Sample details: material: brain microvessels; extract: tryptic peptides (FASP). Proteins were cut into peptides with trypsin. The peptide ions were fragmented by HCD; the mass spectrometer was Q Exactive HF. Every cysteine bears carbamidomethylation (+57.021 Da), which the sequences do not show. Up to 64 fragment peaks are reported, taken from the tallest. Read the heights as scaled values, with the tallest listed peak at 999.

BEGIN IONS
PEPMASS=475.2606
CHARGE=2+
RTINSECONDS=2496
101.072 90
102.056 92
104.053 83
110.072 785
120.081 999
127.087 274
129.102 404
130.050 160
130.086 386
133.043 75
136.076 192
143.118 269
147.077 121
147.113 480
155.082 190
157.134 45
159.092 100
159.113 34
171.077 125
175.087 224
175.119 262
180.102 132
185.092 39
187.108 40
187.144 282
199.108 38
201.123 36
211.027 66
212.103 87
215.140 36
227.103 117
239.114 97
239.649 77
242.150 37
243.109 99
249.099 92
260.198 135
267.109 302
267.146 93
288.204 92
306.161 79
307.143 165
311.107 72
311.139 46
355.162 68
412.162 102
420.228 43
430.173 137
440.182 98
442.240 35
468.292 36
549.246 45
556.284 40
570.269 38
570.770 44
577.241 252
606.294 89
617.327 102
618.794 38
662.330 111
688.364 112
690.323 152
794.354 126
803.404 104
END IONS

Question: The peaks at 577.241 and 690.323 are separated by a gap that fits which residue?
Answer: Here the gap is 113.082, a match for leucine or isoleucine (L/I) with its residue mass of 113.084.

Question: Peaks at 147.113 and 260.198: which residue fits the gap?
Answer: The two peaks differ by 113.085; this matches leucine or isoleucine (L/I), residue mass 113.084.

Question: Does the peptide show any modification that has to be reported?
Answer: None.

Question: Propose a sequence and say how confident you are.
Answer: HEYFLLK (high)

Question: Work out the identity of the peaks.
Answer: 102.056 imm E, 110.072 imm H, 120.081 imm F, 129.102 y1-H2O, 130.086 y1-NH3, 136.076 imm Y, 147.113 y1, 239.114 a2, 249.099 b2-H2O, 260.198 y2, 267.109 b2, 311.139 int(YF), 412.162 b3-H2O, 430.173 b3, 440.182 int(EYF), 549.246 a4, 577.241 b4, 662.330 a5, 690.323 b5, 803.404 b6

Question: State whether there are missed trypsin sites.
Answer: No.

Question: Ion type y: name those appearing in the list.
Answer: y1 and y2.

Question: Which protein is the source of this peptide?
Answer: U5 small nuclear ribonucleoprotein 200 kDa helicase (SNRNP200, O75643), residues 1236 to 1242.